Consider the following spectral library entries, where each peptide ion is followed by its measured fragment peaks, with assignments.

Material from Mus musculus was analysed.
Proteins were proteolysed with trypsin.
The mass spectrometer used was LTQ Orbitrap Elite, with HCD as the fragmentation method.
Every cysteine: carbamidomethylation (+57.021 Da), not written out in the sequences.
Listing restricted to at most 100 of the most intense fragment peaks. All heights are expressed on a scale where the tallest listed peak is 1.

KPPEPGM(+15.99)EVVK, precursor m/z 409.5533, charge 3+
- (115.676,0.11)
- (118.663,0.13)
- (129.102,0.61) y1-18
- (130.086,0.32) y1-17
- (132.959,0.16)
- (141.181,0.12)
- (141.458,0.18)
- (147.112,0.49) y1
- (181.557,0.91)
- (186.525,0.15)
- (211.189,0.18)
- (226.154,0.28) b2
- (246.181,0.19) y2
- (278.185,0.22)
- (279.169,0.24)
- (323.208,0.21) b3
- (324.157,0.26) internal PPE
- (352.444,0.20)
- (356.208,0.32)
- (382.217,0.18)
- (388.206,1.00) y7^2+
- (407.228,0.36)
- (451.981,0.18)
- (452.252,0.73) b4
- (474.293,0.46) y4
- (513.629,0.19)
- (517.777,0.27)
- (528.929,0.19)
- (606.322,0.23) b6
- (614.362,0.23)
- (678.346,0.42) y6
- (775.400,0.43) y7
Certainty: 0.99

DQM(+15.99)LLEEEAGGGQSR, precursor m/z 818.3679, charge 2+
- (136.061,0.13)
- (152.057,0.13)
- (161.055,0.08)
- (166.073,0.07)
- (175.119,0.08) y1
- (181.555,0.70)
- (182.974,0.08)
- (244.093,0.22) b2
- (262.150,0.14) y2
- (299.059,0.08)
- (330.061,0.10)
- (355.071,0.10)
- (357.068,0.19)
- (391.128,0.63) b3
- (392.137,0.10)
- (504.215,0.39) b4
- (561.275,0.56) y6
- (589.308,0.16)
- (599.289,0.09) b5-18
- (617.297,0.30) b5
- (632.310,0.41) y7
- (746.339,0.11) b6
- (761.355,0.35) y8
- (801.383,0.11)
- (861.629,0.17)
- (890.395,0.58) y9
- (1001.429,0.12) y10-18
- (1019.437,1.00) y10
- (1132.521,0.47) y11
- (1245.602,0.19) y12
Certainty: 0.99

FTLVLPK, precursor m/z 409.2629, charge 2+
- (101.059,0.02)
- (101.108,0.01) immonium K
- (120.081,1.00) immonium F
- (122.523,0.01)
- (128.688,0.01)
- (129.102,0.07) y1-18
- (130.087,0.02) y1-17
- (131.129,0.02)
- (134.016,0.01)
- (136.075,0.01)
- (139.832,0.01)
- (147.113,0.08) y1
- (171.149,0.02)
- (176.107,0.45)
- (181.549,0.11)
- (185.165,0.05) internal LV-28
- (186.092,0.04)
- (187.144,0.03) internal TL-28
- (197.128,0.03) internal TL-18
- (202.602,0.02)
- (213.159,0.07) internal LV
- (215.139,0.05) internal TL
- (221.129,0.62) a2
- (226.155,0.10) y2-18
- (231.113,0.14) b2-18
- (244.166,0.99) y2
- (244.208,0.03)
- (249.123,0.26) b2
- (285.205,0.03) y5^2+
- (314.207,0.08) internal TLV
- (324.192,0.03)
- (344.198,0.11) b3-18
- (357.250,0.27) y3
- (362.207,0.02) b3
- (367.274,0.03)
- (400.259,0.05) p-18^2+
- (427.292,0.03) internal TLVL
- (433.280,0.03)
- (456.318,0.18) y4
- (569.402,0.58) y5
- (638.702,0.02)
- (670.449,0.35) y6
- (680.435,0.08)
- (682.418,0.02)
Certainty: 0.99